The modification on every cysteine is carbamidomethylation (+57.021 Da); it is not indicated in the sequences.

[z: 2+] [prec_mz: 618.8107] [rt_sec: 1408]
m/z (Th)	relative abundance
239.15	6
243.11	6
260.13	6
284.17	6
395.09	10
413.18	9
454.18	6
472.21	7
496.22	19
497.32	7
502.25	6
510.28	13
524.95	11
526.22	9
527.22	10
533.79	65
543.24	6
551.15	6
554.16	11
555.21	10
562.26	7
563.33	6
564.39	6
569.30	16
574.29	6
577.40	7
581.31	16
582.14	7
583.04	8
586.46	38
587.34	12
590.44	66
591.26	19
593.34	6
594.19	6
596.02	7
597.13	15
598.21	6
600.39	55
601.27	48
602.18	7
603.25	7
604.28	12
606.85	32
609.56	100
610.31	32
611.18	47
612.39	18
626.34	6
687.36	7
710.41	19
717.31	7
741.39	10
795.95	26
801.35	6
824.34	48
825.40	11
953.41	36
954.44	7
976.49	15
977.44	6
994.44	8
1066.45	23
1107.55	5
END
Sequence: VALENVDTTM(ox)K
Reliability: 99%
Could also be: none found
Modifications: oxidation on M10
Formula: C51H89N13O20S
Cleavages seen: 8 of 10
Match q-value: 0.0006
Neutral mass: 1235.607 Da
Peptide ends: one end was not made by the enzyme
Identified fragments: b(3) = 284.17, y(3) = 395.09, b(4) = 413.18, y(4) = 496.22, y(4) isotope = 497.32, b(5)-NH3 = 510.28, y(9)-H2O 2+ = 524.95, b(5) = 527.22, y(9) 2+ = 533.79, y(10) 2+ = 569.30, y(5)-H2O = 593.34, p-H2O 2+ = 609.56, y(5) = 611.18, b(6) = 626.34, y(6) = 710.41, b(7) = 741.39, y(7) = 824.34, y(8) = 953.41, y(8) isotope = 954.44, y(9) = 1066.45

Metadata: Sample details: run type: standard; material: synthetic tryptic peptide pool. Run on Orbitrap Fusion ETD, fragmented with CID. Fragment tolerance: 0.5 m/z. The sample consists of synthetic peptides.